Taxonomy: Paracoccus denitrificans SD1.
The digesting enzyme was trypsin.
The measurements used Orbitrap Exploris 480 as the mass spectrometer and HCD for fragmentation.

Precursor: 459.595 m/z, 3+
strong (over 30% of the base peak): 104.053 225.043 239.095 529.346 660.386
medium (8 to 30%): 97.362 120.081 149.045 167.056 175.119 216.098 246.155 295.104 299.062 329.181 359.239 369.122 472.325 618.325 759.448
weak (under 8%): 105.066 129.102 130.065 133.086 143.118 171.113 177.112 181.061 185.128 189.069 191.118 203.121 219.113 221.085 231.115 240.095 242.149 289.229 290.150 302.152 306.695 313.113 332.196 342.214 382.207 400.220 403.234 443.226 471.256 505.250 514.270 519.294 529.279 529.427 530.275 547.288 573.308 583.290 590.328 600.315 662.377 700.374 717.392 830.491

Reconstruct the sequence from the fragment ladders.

From precursor m/z 459.595 and charge 3+, the neutral mass comes to 1375.763 Da.

For the y series, read from the C-terminus and start from water plus a proton (19.018):
y1 175.119: +156.101 = R
y2 246.155: +71.036 = A
y3 359.239: +113.084 = L/I
y4 472.325: +113.086 = L/I
y5 529.346: +57.021 = G
y6 660.386: +131.040 = M
y7 759.448: +99.062 = V
y8 830.491: +71.043 = A
From: last y ion; to: whole peptide (MH+); difference: 546.28 = unidentified residues

b series, read from the N-terminus, beginning at a proton (1.007):
b2 216.098: +215.091 = a gap consistent with N + T, or Q + S
b3 329.181: +113.083 = L/I
b4 400.220: +71.039 = A
b5 547.288: +147.068 = F
b6 618.325: +71.037 = A
b7 717.392: +99.067 = V

These steps get as far as <gap 215.091>LAFAVMGLLAR, leaving the gaps open. L is written for L/I.

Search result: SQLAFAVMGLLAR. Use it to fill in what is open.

Gap 215.091 -> SQ (215.091)
Its calculated mass is 1375.765 Da, and the precursor gives 1375.763.

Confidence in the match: 99%
Annotated peaks:
175.119 y(1)
246.155 y(2)
359.239 y(3)
472.325 y(4)
529.346 y(5)
660.386 y(6)
759.448 y(7)
830.491 y(8)
216.098 b(2)
329.181 b(3)
400.220 b(4)
547.288 b(5)
618.325 b(6)
717.392 b(7)
342.214 y(3)-NH3
382.207 b(4)-H2O
529.279 b(5)-H2O
600.315 b(6)-H2O
700.374 b(7)-NH3
519.294 a(5)
590.328 a(6)
143.118 int AV-CO
171.113 int AV
185.128 int LA
189.069 int MG
191.118 int AF-CO
203.121 int VM-CO
219.113 int AF
231.115 int VM
242.149 int QL
290.150 int AFA
302.152 int AVM
332.196 int LAF
403.234 int LAFA
104.053 immonium M
120.081 immonium F